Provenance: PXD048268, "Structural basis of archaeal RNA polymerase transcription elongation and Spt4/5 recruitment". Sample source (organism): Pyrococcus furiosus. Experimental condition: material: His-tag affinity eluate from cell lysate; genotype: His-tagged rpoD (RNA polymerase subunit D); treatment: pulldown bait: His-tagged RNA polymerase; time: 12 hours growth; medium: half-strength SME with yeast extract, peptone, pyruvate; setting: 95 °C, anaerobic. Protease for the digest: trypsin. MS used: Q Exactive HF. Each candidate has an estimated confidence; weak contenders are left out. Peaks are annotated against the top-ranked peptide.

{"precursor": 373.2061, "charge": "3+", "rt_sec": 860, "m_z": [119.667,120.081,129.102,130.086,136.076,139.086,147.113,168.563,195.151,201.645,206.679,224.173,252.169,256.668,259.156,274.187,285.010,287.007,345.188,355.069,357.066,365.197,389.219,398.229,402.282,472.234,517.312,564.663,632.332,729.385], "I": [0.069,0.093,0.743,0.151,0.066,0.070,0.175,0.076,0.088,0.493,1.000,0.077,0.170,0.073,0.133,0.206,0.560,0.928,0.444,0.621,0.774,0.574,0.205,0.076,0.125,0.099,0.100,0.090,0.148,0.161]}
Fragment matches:
y1 +K: 147.113
y3 +VR: 402.282
y3++: 201.645
y4 +D: 517.312
y4++: 259.156
y5 +D: 632.332
y6 +P: 729.385
y6++: 365.197
b3 +M[+15.9949]KI: 389.219
y1-H2O: 129.102
y1-NH3: 130.086
Candidates:
* M[+15.9949]KIPDDVRK [99%]
Mods: oxidation on M1
Molecular formula: C47H84N14O15S
Theoretical neutral mass: 1116.5961 Da
Intensity explained: 35%
Taxon: Pyrococcus furiosus